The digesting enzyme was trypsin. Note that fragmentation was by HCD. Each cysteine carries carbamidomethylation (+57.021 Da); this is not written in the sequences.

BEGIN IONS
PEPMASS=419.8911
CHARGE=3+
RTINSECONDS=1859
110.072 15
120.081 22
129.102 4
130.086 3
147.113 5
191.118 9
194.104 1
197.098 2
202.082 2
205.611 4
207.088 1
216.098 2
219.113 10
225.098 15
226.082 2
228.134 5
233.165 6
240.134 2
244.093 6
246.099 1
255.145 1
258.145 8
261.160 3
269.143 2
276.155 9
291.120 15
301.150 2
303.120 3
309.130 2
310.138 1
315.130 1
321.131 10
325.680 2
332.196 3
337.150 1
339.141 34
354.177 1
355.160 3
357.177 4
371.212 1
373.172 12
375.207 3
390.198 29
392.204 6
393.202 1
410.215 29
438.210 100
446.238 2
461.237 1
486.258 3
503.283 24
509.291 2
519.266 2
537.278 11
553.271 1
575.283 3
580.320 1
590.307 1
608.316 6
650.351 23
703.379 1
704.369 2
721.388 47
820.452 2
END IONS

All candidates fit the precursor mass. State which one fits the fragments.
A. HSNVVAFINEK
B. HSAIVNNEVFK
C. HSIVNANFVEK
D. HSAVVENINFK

The answer is HSNVVAFINEK, option A.

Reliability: confident, 99%
Assignments: {"y1+": 147.113, "y2+": 276.155, "y3+": 390.198, "y4+": 503.283, "y5+": 650.351, "y5++": 325.680, "y6+": 721.388, "y7+": 820.452, "b2+": 225.098, "b3+": 339.141, "b4+": 438.210, "b5+": 537.278, "b5++": 269.143, "b6+": 608.316, "y1-H2O+": 129.102, "y1-NH3+": 130.086, "y2-H2O+": 258.145, "y3-NH3+": 373.172, "y4-NH3+": 486.258, "y6-H2O+": 703.379, "b2-H2O+": 207.088, "b3-H2O+": 321.131, "b5-H2O+": 519.266, "b6-H2O+": 590.307, "a4+": 410.215, "a6+": 580.320, "int(AF-CO)": 191.118, "int(SN)": 202.082, "int(NE-CO)": 216.098, "int(AF)": 219.113, "int(NE-H2O)": 226.082, "int(IN)": 228.134, "int(FI-CO)": 233.165, "int(NE)": 244.093, "int(FI)": 261.160, "int(SNV)": 301.150, "int(AFI)": 332.196, "int(INE)": 357.177, "int(AFIN)": 446.238, "H immonium": 110.072, "F immonium": 120.081}